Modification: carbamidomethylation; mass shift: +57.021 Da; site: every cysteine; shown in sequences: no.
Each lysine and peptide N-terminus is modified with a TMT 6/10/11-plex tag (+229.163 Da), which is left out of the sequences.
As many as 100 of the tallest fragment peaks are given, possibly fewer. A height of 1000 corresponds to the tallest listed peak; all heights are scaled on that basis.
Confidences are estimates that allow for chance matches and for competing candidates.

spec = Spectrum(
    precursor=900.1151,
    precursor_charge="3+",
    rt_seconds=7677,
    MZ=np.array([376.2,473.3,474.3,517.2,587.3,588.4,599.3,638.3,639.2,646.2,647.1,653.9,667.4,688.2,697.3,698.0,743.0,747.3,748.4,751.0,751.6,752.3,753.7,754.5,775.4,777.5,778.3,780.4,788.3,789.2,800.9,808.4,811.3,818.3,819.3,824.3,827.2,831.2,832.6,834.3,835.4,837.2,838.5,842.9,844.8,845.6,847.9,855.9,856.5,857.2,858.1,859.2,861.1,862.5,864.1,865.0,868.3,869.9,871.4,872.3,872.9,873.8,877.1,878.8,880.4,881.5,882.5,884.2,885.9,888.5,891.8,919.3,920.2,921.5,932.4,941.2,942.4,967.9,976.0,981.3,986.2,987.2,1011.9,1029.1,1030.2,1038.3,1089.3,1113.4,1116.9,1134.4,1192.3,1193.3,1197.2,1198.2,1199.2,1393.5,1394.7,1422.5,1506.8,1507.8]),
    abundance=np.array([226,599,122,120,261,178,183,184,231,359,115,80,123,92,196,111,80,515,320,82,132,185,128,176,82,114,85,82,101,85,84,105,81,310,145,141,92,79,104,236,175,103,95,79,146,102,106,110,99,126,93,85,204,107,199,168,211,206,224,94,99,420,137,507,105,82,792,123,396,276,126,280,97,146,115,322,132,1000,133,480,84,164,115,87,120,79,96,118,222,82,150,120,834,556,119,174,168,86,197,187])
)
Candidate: ESAEPM(+15.99)SGYPVICITACNPK - 99%
Chemical formula: C110[13C]8H190N26[15N]2O37S3
Share of listed intensity explained: 26%
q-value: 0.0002
Source protein: FRAS1-related extracellular matrix protein 2 (FREM2, Q5SZK8)
Location: 2391-2410
Species: Homo sapiens
Measured neutral mass: 2697.323 Da
Residues the ladder does not order: E1-A3, P5-Y9, P10-V11, C13-I14
Identified fragments:
y1: 376.2
y2: 473.3
y3: 587.3
y4: 747.3
y5: 818.3
y6: 919.3
y11++: 751.6
b3: 517.2
b4: 646.2
b11: 1393.5
b11++: 697.3
b12: 1506.8
b12++: 753.7
b15++: 941.2
b18++: 1113.4
y2 isotope: 474.3
b4 isotope: 647.1
y4 isotope: 748.4
y5 isotope: 819.3
y6 isotope: 920.2
b12 isotope: 1507.8

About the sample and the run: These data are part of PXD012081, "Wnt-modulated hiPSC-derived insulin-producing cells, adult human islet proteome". The specimen is from Homo sapiens. Cells and islets lysed, FASP digestion, TMT 11-plex labelling, offline basic pH reversed-phase fractionation into 12 fractions; nanoLC (Accucore C18, 2.5 h gradient) on Orbitrap Fusion with multi-notch SPS-MS3 quantification. Recorded for this sample: run type: fraction series; material: hiPSC-derived pancreatic endocrine cells and adult pancreatic islets (mixed in TMT pool); extract: basic pH reversed-phase peptide fraction. Proteins were cut into peptides with trypsin. MS2 spectra: CID, acquired on Orbitrap Fusion. MS2 resolution: low (0.5 m/z tolerance).